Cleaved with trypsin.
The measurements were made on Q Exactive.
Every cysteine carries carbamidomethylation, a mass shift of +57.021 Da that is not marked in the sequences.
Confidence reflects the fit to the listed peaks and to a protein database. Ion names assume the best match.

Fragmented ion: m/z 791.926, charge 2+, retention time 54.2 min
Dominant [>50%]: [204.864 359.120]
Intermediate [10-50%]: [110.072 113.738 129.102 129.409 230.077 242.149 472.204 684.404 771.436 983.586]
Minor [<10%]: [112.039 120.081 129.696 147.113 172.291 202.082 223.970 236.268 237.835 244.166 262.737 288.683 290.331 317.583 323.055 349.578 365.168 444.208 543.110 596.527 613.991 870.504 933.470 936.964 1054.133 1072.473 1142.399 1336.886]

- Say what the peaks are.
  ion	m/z
y1 +K	147.113
y2 +P	244.166
y6	684.404
y7 +S	771.436
y8 +V	870.504
y9 +I	983.586
b3 +(+42.01)-SND	359.120
b4 +L	472.204
y1-18	129.102
a4	444.208

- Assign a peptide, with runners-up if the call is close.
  {"(+42.01)-SNDLQIVSPNTKPK": "99%"}

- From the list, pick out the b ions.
  b3 and b4.

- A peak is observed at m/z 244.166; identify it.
  What appears at m/z 244.166 is y2, namely the last 2 residues (PK), charge 1+.

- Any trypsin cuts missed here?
  None were missed.

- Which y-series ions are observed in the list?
  y1, y2, y6, y7, y8 and y9.